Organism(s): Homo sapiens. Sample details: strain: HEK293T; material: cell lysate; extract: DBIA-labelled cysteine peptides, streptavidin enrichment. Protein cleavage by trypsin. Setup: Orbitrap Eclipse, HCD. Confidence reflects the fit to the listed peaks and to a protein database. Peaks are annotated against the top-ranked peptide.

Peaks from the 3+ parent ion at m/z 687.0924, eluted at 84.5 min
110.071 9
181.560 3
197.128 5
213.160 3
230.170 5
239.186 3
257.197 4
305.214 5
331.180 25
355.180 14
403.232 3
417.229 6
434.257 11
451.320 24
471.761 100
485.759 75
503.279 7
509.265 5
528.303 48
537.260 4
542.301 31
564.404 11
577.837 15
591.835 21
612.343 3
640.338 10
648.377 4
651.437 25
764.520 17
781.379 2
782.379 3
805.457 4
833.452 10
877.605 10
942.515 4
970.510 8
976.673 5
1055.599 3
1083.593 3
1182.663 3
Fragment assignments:
451.320  y1
651.437  y3
764.520  y4
877.605  y5
434.257  b1
1182.663  b7
591.835  b7^2
648.377  b8^2
503.279  b2-H2O
305.214  intact tag
Leading candidate: [+304.2071]-Q[+0.9840]STTFRRLLISK[+304.2071] [low, 50%]; else something unlisted [low, 50%]